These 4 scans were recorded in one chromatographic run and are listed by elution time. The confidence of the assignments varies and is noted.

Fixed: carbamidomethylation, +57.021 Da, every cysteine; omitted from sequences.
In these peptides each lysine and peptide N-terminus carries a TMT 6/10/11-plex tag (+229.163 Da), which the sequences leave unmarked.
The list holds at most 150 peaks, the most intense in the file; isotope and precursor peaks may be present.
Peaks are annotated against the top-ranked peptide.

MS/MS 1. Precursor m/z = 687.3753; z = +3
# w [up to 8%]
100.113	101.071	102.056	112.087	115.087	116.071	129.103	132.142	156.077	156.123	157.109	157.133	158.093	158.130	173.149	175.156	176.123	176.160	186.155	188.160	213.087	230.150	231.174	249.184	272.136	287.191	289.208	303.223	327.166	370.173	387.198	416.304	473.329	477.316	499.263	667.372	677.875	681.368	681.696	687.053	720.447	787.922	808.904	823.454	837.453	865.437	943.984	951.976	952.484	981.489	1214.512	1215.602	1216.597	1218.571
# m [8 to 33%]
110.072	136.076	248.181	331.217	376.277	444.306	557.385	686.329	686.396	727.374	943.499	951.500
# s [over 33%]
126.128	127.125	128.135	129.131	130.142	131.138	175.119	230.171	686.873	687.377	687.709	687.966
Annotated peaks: 175.12 y1, 387.20 y3, 727.37 y7, 499.26 y9(2+), 808.90 y14(2+), 865.44 y15(2+), 331.22 b1, 444.31 b2, 557.39 b3, 720.45 b4, 667.37 b9(2+), 787.92 b12(2+), 837.45 b13(2+), 943.50 b15(2+), 157.11 y1-H2O, 158.09 y1-NH3, 272.14 y2-H2O, 370.17 y3-NH3, 303.22 a1, 416.30 a2, 681.37 parent-H2O(3+), 681.70 parent-NH3(3+), 687.38 parent(3+), 213.09 int(PD), 112.09 Imm-R-NH3, 136.08 Imm-Y, 230.17 intact tag, 126.13 tag reporter, 127.13 tag reporter, 128.14 tag reporter, 129.13 tag reporter, 130.14 tag reporter, 131.14 tag reporter, 132.14 tag reporter isotope, 176.12 y1 isotope, 231.17 intact tag isotope, 687.71 parent(3+) isotope
Suggested sequence: TIIYVN(-17.03)FNRPSGVPDR
Confidence: 0.55
Lower-ranked matches: TIIYVNFN(-17.03)RPSGVPDR (0.15); another sequence or form (0.30)
The doubt is over which residue is modified.

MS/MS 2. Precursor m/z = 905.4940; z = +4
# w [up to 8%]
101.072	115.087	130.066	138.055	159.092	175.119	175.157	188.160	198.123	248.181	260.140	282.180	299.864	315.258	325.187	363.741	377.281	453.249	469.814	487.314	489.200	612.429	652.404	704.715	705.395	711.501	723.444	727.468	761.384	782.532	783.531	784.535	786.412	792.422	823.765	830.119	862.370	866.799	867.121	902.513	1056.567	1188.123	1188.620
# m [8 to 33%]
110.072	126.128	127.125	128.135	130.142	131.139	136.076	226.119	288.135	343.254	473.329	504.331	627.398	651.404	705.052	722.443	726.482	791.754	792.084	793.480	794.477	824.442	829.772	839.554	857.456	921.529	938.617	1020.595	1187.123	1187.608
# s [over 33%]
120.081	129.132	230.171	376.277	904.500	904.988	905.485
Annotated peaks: 376.28 y1, 504.33 y2, 651.40 y3, 722.44 y4, 793.48 y5, 921.53 y6, 1020.60 y7, 343.25 b1, 627.40 b4, 726.48 b5, 839.55 b6, 938.62 b7, 1056.57 b17(2+), 704.72 b17(3+), 1187.12 b19(2+), 791.75 b19(3+), 866.80 b21(3+), 487.31 y2-NH3, 315.26 a1, 198.12 int(PQ-CO), 226.12 int(PQ), 325.19 int(PQV), 101.07 Imm-Q, 110.07 Imm-H, 120.08 Imm-F, 230.17 intact tag, 126.13 tag reporter, 127.13 tag reporter, 128.14 tag reporter, 129.13 tag reporter, 130.14 tag reporter, 131.14 tag reporter, 377.28 y1 isotope, 652.40 y3 isotope, 705.05 b17(3+) isotope, 723.44 y4 isotope, 792.08 b19(3+) isotope, 792.42 b19(3+) 2nd isotope, 794.48 y5 isotope
Suggested sequence: LLGNVLVCVLAHHFGHDFNPQVQAAFQK via the M+1 peak
Confidence: 0.50
Lower-ranked matches: LLGNVLVCVLAHHFGHDFN(+0.98)PQVQAAFQK (0.25); LLGNVLVCVLAHHFGHDFNPQ(+0.98)VQAAFQK (0.10); another sequence or form (0.15)

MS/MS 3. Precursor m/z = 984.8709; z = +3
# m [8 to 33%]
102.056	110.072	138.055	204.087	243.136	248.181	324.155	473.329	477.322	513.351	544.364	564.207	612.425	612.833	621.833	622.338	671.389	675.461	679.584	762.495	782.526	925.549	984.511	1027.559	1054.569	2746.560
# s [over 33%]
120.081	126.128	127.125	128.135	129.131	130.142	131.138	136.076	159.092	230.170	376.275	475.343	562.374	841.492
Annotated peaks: 376.28 y1, 475.34 y2, 562.37 y3, 675.46 y4, 762.50 y5, 925.55 y6, 671.39 b4, 841.49 b6, 1027.56 b7, 544.36 y3-H2O, 102.06 Imm-E, 136.08 Imm-Y, 159.09 Imm-W, 230.17 intact tag, 126.13 tag reporter, 127.13 tag reporter, 128.14 tag reporter, 129.13 tag reporter, 130.14 tag reporter, 131.14 tag reporter
Suggested sequence: VINN(+0.98)GLWNTVSVEELEYSISVK
Confidence: 0.80
Lower-ranked matches: VIN(+0.98)NGLWNTVSVEELEYSISVK (0.10)
The doubt is over which residue is modified.

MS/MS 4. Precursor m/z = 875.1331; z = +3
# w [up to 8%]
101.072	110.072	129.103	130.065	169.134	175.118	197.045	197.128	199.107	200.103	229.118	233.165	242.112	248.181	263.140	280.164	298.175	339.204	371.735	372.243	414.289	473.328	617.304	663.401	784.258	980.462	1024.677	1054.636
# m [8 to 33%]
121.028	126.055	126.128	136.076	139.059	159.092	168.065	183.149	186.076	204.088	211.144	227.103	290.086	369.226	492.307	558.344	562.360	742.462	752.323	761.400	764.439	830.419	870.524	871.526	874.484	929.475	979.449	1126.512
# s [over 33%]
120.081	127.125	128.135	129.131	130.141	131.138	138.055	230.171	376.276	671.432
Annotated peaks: 376.28 y1, 562.36 y2, 663.40 y3, 764.44 y4, 752.32 b4, 979.45 b6, 1126.51 b7, 120.08 Imm-F, 136.08 Imm-Y, 159.09 Imm-W, 126.13 tag reporter, 127.13 tag reporter, 128.14 tag reporter, 129.13 tag reporter, 130.14 tag reporter, 131.14 tag reporter
Suggested sequence: EDDYLNFILFSGDVTTWK via the M+2 peak
Confidence: 0.75
Lower-ranked matches: another sequence or form (0.25)

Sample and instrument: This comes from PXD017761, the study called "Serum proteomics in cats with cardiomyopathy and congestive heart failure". In terms of species, the sample is from Felis catus. The study looks for serum protein biomarkers of feline primary cardiomyopathy with congestive heart failure. Serum from cats with cardiomyopathy and congestive heart failure, cats with asymptomatic cardiomyopathy and healthy cats was compared by TMT-based quantitative proteomics. Each run is a TMT sixplex pool of five samples plus a pooled internal standard. Sample details: material: serum. The proteins were cleaved with trypsin. The mass spectrometer was Q Exactive.